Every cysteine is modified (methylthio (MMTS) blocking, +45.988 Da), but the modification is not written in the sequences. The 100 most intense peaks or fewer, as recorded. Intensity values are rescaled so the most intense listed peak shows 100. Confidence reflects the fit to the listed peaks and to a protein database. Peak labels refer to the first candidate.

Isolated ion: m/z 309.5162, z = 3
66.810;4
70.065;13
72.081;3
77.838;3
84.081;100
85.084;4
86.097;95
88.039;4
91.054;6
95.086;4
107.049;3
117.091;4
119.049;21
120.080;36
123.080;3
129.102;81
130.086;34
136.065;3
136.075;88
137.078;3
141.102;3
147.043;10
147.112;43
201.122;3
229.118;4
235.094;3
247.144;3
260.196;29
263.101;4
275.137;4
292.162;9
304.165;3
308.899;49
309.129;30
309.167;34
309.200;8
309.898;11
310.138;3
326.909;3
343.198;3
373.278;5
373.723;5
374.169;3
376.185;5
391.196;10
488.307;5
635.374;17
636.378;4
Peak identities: 84.081 imm(K-NH3), 85.084 imm(K-NH3) isotope, 86.097 imm(L/I), 88.039 imm(D), 120.080 imm(F), 129.102 y1-H2O+, 130.086 y1-NH3+, 136.075 imm(Y), 137.078 imm(Y) isotope, 147.112 y1+, 201.122 int(DL-CO), 229.118 int(DL), 260.196 y2+, 263.101 int(FD), 275.137 b2-NH3+, 292.162 b2+, 373.278 y3+, 373.723 y6-NH3++, 376.185 int(FDL), 391.196 int(KFD), 488.307 y4+, 635.374 y5+, 636.378 y5+ isotope
Likeliest peptide: YKFDLLK (secure, 99%)
Monoisotopic mass: 925.5273 Da
Bond coverage: 5 of 6
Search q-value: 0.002
Protein: Trafficking protein particle complex II-specific subunit 130 (TRS130, Q03660)
Location: 387-393
Protein's organism: Saccharomyces cerevisiae
Precursor neutral mass: 925.527 Da
Order not fixed by the main ion series: Y1-K2

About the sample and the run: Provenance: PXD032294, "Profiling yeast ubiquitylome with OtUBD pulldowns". Taxon: Saccharomyces cerevisiae. Sample details: material: whole cell lysate, affinity pulldown eluate; medium: YPD; time: mid-exponential phase. Proteins were cut into peptides with trypsin. Instrument | Q Exactive.